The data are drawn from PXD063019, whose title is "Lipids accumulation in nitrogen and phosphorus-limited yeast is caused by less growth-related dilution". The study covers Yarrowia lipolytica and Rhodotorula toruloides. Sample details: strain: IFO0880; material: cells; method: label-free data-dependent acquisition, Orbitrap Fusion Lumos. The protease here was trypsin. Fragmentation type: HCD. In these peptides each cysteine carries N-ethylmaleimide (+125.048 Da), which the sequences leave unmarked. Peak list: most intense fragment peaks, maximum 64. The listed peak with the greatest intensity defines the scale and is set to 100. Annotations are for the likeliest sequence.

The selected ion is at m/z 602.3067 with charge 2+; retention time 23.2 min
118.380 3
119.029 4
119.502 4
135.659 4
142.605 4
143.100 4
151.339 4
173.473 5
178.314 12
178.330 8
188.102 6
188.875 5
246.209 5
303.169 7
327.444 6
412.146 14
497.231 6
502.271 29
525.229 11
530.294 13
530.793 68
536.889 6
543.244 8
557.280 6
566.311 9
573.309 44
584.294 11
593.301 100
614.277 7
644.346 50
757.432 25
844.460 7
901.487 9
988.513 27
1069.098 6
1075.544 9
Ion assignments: 502.271 = y6 | 573.309 = y7 +A | 644.346 = y8 +A | 757.432 = y9 +L | 844.460 = y10 +S | 901.487 = y11 +G | 988.513 = y12 +S | 1075.544 = y13 +S | 543.244 = b6-17 | 614.277 = b7-17 | 188.102 = a2 | 593.301 = prec-18(2+)
Shortlist:
#1 QSSGSLAAGGGVGR: 0.99
Modified residues: none
Molecular formula: C47H82N18O19
Monoisotopic mass: 1202.6004 Da
Precursor error: -1.3 ppm
Protein: WD40-repeat-containing domain protein (FGENESH: predicted gene_12.160, A0A0K3CKE5)
Location: 100-113
Taxon: Rhodotorula toruloides
Precursor neutral mass: 1202.599 Da
Residues the ladder does not order: G9-R14